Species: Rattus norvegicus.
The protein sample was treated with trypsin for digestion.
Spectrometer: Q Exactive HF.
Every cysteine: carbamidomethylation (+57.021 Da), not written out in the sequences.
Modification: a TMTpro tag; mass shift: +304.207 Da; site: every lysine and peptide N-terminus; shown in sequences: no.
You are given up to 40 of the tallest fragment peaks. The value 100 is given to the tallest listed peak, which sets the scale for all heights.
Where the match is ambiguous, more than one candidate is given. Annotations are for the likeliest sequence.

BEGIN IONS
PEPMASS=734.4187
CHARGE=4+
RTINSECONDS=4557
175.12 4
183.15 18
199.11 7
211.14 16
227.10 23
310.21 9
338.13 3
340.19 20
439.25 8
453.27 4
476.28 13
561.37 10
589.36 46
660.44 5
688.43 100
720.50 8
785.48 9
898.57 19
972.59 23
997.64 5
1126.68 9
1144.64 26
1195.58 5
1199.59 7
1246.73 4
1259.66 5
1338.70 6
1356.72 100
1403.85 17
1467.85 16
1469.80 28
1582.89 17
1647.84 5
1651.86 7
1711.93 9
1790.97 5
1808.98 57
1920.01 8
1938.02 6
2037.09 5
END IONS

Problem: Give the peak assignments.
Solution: y1 at 175.12 | y3 at 720.50 | y5 at 972.59 | y7 at 1144.64 | y8 at 1259.66 | y9 at 1356.72 | y10 at 1469.80 | y11 at 1582.89 | y12 at 1711.93 | y13 at 1808.98 | y14 at 1938.02 | y15 at 2037.09 | b2 at 476.28 | b3 at 589.36 | b4 at 688.43 | b5 at 785.48 | b6 at 898.57 | b7 at 997.64 | b8 at 1126.68 | y9-H2O at 1338.70 | y13-H2O at 1790.97 | y14-H2O at 1920.01 | a3 at 561.37 | a4 at 660.44 | internal-PI-CO at 183.15 | internal-EP-CO at 199.11 | internal-PI at 211.14 | internal-EP at 227.10 | internal-IVP at 310.21 | internal-PEI at 340.19 | internal-PIVE at 439.25 | internal-PEIL at 453.27

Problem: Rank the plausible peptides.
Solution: NGIVPIVEPEILPDGDHDLKR [0.99]

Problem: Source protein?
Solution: Fructose-bisphosphate aldolase C (Aldoc, P09117), residues 181 to 201; it is shared, with other genes numbering 2.